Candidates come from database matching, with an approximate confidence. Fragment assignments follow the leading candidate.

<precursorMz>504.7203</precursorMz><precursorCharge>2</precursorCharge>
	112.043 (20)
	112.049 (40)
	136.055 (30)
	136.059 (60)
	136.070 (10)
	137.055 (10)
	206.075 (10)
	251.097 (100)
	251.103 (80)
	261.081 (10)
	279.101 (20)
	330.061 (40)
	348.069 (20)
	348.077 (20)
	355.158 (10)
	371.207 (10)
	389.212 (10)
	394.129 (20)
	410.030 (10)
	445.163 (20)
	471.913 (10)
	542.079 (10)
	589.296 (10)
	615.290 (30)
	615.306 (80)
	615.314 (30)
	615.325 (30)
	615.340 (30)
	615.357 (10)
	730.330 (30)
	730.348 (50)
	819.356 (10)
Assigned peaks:
mz,ion
389.21,y3
615.31,y5
730.33,y6
279.10,b2
394.13,b3
261.08,b2-H2O
251.10,a2
355.16,internal-PEQ
Sequence: DYDPEQNK (very likely, 85%)
Modifications: none; Calculated mass: 1007.4196 Da; Bonds covered: 3 of 7; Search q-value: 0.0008; Order taken from the database: D1-Y2, P4-E5, Q6-K8

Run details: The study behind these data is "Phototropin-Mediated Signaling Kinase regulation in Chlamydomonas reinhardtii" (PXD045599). Organism of origin: Chlamydomonas reinhardtii. Enzymatic digestion was performed using trypsin. MS/MS acquired on TripleTOF 5600.